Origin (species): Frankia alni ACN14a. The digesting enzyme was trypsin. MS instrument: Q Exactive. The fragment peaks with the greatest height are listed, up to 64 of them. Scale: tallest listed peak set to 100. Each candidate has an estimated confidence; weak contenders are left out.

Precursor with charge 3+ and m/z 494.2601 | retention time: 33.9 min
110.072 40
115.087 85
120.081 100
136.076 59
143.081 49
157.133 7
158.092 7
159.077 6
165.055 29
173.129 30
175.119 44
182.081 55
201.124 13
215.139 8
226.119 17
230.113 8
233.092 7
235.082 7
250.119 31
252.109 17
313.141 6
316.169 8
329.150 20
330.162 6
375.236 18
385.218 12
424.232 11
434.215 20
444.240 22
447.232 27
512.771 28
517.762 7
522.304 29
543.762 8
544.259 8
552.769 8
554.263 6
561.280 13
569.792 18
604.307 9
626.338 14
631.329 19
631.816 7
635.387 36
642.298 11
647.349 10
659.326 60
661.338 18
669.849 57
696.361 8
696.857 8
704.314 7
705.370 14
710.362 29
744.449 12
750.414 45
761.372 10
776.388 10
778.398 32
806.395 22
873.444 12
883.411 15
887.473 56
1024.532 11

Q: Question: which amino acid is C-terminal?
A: That is arginine (R).

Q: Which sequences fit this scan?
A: AASLNHHDLFSLR, 0.99

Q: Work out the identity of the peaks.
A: H immonium (110.072); a2 (115.087); F immonium (120.081); b2 (143.081); y1-17 (158.092); AS internal (159.077); SL-28 internal (173.129); y1 (175.119); SL internal (201.124); b3 (230.113); NH internal (252.109); y3 (375.236); y7^2 (444.240); y8^2 (512.771); y4 (522.304); y9-17^2 (561.280); y9^2 (569.792); y10^2 (626.338); y5 (635.387); y11-17^2 (661.338); y11^2 (669.849); y12-18^2 (696.361); y12-17^2 (696.857); y12^2 (705.370); y6 (750.414); y7 (887.473); y8 (1024.532)

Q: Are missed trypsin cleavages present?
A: The peptide contains none.

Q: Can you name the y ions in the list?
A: y1, y3, y4, y5, y6, y7, y8, y9, y10, y11 and y12.

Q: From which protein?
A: Zinc-containing alcohol dehydrogenase (FRAAL5983, Q0RD65), residues 39 to 51.

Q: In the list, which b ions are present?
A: b2 and b3.